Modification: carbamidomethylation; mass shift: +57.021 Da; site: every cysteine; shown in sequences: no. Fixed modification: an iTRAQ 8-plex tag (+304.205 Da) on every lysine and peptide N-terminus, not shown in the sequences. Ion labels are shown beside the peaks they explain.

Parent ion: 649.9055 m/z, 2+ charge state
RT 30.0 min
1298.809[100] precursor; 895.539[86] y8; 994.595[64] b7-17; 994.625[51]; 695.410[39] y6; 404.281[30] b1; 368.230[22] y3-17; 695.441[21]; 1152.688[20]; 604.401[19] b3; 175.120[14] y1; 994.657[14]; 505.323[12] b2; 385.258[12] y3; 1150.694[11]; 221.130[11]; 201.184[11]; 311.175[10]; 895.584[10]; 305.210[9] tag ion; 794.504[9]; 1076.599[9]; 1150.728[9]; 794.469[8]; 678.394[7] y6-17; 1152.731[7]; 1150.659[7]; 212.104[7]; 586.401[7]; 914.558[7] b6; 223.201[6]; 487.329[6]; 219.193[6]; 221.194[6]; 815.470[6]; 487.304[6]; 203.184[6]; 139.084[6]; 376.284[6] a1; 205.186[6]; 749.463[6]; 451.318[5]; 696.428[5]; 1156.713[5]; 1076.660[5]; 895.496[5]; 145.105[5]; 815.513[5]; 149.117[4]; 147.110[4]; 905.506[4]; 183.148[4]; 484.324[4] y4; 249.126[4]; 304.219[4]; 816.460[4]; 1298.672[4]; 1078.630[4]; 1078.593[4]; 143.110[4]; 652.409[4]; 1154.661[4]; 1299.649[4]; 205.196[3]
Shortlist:
- VTVPNVPIR 0.99
Mods: only the fixed ones
Chemical formula: C52[13C]7H103N16[15N]O15
Theoretical neutral mass: 1297.8025 Da
Explained intensity: 53%
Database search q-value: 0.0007

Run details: The sample comes from Felis catus. Sample details: time: 7 days post-infection. The peptides result from digestion with trypsin. MS used: TripleTOF 5600.